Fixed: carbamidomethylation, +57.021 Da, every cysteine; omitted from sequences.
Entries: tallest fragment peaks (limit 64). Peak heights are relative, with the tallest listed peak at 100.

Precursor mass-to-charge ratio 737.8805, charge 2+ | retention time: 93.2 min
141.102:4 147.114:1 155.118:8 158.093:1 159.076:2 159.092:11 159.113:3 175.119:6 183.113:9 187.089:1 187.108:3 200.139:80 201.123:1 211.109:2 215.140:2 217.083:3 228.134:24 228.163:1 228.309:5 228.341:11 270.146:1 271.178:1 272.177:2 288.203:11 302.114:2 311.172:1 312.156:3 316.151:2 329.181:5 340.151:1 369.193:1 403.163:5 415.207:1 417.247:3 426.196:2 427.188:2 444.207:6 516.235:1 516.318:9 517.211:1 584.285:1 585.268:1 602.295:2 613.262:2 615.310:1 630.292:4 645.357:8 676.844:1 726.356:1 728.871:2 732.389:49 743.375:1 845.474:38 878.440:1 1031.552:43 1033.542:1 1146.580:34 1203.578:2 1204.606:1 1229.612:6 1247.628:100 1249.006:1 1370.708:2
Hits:
1. NITDWLSEVELR (confidence 99%)
Error: +0.1 ppm
Share of listed intensity explained: 89%
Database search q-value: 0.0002
Protein: Colicin I receptor (cirA, A0AAX2J524)
Location: 265-276
Species: Kingella kingae
Identified fragments: 158.093 is y1-17, 159.092 is immonium W, 175.119 is y1, 183.113 is internal LS-18, 200.139 is a2, 201.123 is internal LS, 211.109 is b2-17, 215.140 is internal IT, 217.083 is internal TD, 228.134 is b2, 271.178 is y2-17, 288.203 is y2, 302.114 is internal DW, 311.172 is b3-18, 312.156 is b3-17, 316.151 is internal SEV, 329.181 is b3, 403.163 is internal TDW, 417.247 is y3, 426.196 is b4-18, 427.188 is b4-17, 444.207 is b4, 516.318 is y4, 602.295 is a5, 613.262 is b5-17, 615.310 is y10-18^2+, 630.292 is b5, 645.357 is y5, 728.871 is prec-18^2+, 732.389 is y6, 743.375 is b6, 845.474 is y7, 1031.552 is y8, 1146.580 is y9, 1229.612 is y10-18, 1247.628 is y10

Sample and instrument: The sample analysed here came from Kingella kingae PYKK081. Pili sheared from plate-grown bacteria, ultracentrifuged and ammonium sulfate precipitated; PreOmics iST in-solution LysC/trypsin digestion; nano UPLC on Orbitrap Exploris 480, data-dependent acquisition; MaxQuant search. Sample details: strain: KK03; genotype: wild type; material: purified type IV pili; medium: chocolate agar. The protease here was trypsin. The instrument in this experiment was Orbitrap Exploris 480.